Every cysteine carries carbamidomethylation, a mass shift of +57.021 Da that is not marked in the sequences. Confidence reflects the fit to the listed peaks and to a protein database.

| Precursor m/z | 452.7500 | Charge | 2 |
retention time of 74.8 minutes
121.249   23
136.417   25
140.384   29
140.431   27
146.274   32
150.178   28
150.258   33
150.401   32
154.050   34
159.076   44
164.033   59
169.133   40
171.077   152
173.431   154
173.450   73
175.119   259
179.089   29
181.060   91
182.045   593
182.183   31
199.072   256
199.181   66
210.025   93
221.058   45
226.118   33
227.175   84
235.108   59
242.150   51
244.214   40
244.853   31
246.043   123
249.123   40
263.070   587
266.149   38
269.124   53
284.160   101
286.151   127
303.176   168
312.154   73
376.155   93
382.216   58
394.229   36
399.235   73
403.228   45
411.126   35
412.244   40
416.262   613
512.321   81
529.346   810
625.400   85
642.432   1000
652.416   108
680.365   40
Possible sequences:
#1 DM[Oxidation]LLLQR, confident
PTMs: oxidation on M2
Calculated mass: 903.4848 Da
Bonds covered: 5 of 6
Protein: X-linked retinitis pigmentosa GTPase regulator-interacting protein 1 (Rpgrip1, Q9EPQ2)
Protein's organism: Mus musculus
Measured neutral mass: 903.485 Da
Residues the ladder does not order: D1-M2
Ions assigned: 642.432 (y5), 529.346 (y4), 416.262 (y3), 263.070 (b2), 175.119 (y1), 199.072 (b2-CH4SO), 303.176 (y2), 286.151 (y2-NH3), 376.155 (b3), 625.400 (y5-NH3), 227.175 (internal-LL), 512.321 (y4-NH3), 312.154 (b3-CH4SO), 399.235 (y3-NH3), 199.181 (internal-LL-CO), 242.150 (internal-LQ)

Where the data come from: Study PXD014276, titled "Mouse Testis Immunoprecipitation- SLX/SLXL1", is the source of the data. The sample was sourced from Mus musculus. Testis lysate IP with SLX/SLXL1 antibody on protein A Dynabeads, on-bead trypsin digestion, C18 desalting, nano LC (C18 50 cm, 180 min gradient), Orbitrap Fusion, data-dependent CID. Sample details: material: testis lysate; treatment: SLX/SLXL1 antibody immunoprecipitation. The peptides come from proteins digested with trypsin. Fragmentation was done with HCD.